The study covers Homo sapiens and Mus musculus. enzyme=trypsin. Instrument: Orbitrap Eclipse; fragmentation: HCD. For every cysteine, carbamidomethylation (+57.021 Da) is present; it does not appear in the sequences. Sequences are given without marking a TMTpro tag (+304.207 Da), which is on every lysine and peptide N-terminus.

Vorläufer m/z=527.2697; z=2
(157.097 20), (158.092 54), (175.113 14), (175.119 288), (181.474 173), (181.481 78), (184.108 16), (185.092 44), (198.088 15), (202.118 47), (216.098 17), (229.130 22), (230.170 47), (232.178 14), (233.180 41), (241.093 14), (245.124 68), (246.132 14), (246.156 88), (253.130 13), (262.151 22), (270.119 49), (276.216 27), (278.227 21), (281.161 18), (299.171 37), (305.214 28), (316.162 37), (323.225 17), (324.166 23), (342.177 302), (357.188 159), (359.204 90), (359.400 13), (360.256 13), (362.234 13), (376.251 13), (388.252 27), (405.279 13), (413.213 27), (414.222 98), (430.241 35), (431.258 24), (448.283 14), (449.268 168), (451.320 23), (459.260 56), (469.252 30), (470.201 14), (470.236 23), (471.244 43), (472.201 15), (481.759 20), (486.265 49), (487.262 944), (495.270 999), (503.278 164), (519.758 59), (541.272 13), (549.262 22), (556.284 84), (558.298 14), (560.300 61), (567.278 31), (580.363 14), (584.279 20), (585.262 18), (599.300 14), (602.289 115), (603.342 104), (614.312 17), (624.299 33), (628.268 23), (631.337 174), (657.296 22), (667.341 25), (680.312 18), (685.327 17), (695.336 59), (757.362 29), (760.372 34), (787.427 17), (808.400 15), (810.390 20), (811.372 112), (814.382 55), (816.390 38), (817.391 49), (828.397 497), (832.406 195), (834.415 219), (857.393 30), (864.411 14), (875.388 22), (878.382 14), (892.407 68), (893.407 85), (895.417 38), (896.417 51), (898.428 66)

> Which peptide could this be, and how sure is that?
M(ox)DGAPSR (confidence 99%)

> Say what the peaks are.
* 495.270 = precursor-CH4SO^2
* 487.262 = y5
* 342.177 = y3-NH3
* 175.119 = y1
* 631.337 = b4-CH4SO
* 503.278 = b2-CH4SO
* 602.289 = y6
* 359.204 = y3
* 245.124 = y2-NH3
* 560.300 = b3-CH4SO
* 695.336 = b4
* 158.092 = y1-NH3
* 430.241 = y4
* 624.299 = b3
* 567.278 = b2
* 469.252 = y5-H2O
* 305.214 = whole tag
* 413.213 = y4-NH3
* 667.341 = a4
* 470.236 = y5-NH3
* 549.262 = b2-H2O
* 262.151 = y2
* 584.279 = y6-H2O
* 585.262 = y6-NH3

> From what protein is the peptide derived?
Polypyrimidine tract-binding protein 2 (PTBP2, Q9UKA9, Homo sapiens), residues 53 to 59; the same sequence is also encoded elsewhere (other genes: 1).